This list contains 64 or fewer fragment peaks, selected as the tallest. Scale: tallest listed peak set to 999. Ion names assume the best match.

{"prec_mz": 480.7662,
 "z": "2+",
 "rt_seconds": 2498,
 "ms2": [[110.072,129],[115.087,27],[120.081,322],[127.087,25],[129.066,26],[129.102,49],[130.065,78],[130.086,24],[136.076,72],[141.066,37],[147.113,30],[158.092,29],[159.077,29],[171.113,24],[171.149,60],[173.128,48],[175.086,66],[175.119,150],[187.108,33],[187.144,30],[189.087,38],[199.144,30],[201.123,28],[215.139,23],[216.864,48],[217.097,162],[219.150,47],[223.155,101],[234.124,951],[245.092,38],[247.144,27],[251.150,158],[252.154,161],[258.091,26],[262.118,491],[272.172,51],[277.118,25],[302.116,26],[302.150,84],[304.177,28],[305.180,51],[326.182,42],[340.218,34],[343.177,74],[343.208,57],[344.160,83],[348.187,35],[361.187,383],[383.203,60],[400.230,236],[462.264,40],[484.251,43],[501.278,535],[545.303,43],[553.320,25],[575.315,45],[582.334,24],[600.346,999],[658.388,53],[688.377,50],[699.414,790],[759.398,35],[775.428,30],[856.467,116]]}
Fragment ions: 175.119 y_1 +R, 343.208 y_3 +PA, 400.230 y_4 +G, 501.278 y_5 +T, 600.346 y_6 +V, 699.414 y_7 +V, 262.118 b_2 +NF, 361.187 b_3 +V, 158.092 y_1-NH3, 326.182 y_3-NH3, 383.203 y_4-NH3, 484.251 y_5-NH3, 582.334 y_6-H2O, 245.092 b_2-NH3, 343.177 b_3-H2O, 344.160 b_3-NH3, 234.124 a_2, 141.066 TG-H2O internal, 159.077 TG internal, 171.149 VV-CO internal, 173.128 VT-CO internal, 199.144 VV internal, 201.123 VT internal, 219.150 FV-CO internal, 247.144 FV internal, 120.081 imm. F
Suggested sequence: NFVVTGPAR (prob. 0.99)
Molecular formula: C43H69N13O12 | Theoretical neutral mass: 959.5189 Da | Error: -1.1 ppm | Share of listed intensity explained: 73% | Backbone bonds with an ion: 6 of 8 | Order not fixed by the main ion series: N1-F2, P7-A8

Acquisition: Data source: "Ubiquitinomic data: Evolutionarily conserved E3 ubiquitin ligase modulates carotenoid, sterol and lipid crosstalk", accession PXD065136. Sample organism: Phaffia rhodozyma. Experimental condition: strain: CBS 6938; genotype: wild type; material: cells; time: 12 h culture; extract: K-ε-GG ubiquitin remnant peptide enrichment. Digested with trypsin. How were the spectra acquired? On Q Exactive HF-X, using HCD.